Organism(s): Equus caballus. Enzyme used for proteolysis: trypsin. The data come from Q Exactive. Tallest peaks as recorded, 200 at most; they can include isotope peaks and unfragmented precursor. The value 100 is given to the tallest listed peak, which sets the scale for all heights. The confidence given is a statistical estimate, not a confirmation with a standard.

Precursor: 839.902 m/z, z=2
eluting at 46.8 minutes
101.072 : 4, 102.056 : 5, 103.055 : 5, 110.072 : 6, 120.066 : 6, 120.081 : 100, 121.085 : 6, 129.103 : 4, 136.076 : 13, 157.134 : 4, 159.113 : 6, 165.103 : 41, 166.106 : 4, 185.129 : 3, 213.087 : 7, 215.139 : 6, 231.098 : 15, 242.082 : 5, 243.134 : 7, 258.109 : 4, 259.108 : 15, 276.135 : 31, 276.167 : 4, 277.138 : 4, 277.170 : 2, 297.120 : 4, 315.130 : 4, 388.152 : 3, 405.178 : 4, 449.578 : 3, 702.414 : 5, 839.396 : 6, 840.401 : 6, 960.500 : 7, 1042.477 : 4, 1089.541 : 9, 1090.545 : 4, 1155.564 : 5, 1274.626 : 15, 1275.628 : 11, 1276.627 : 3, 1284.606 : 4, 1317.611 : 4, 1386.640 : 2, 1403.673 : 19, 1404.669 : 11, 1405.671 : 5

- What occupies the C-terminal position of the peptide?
  That is threonine (T).

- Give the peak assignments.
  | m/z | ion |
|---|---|
| 120.066 | y1 |
| 702.414 | y6 |
| 960.500 | y8 |
| 1089.541 | y9 |
| 1274.626 | y11 |
| 1403.673 | y12 |
| 276.135 | b2 |
| 405.178 | b3 |
| 1317.611 | b11 |
| 102.056 | y1-H2O |
| 231.098 | y2-H2O |
| 1386.640 | y12-NH3 |
| 259.108 | b2-NH3 |
| 388.152 | b3-NH3 |
| 157.134 | internal LA-CO |
| 185.129 | internal LA |
| 215.139 | internal LE-CO |
| 243.134 | internal LE |
| 258.109 | internal QE |
| 297.120 | internal QEG-H2O |
| 315.130 | internal QEG |
| 101.072 | imm(Q) |
| 120.081 | imm(F) |
| 121.085 | imm(F) 13C |
| 277.138 | b2 13C |
| 1090.545 | y9 13C |
| 1275.628 | y11 13C |
| 1276.627 | y11 13C2 |
| 1404.669 | y12 13C |
| 1405.671 | y12 13C2 |

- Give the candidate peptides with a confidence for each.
  1. FQEGQEEERLALET - 99%

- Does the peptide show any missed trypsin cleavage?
  1 missed: after R9.

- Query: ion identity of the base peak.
  m/z 120.081: imm(F), the immonium ion of phenylalanine.

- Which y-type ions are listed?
  y1, y6, y8, y9, y11 and y12.

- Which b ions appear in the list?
  b2, b3 and b11.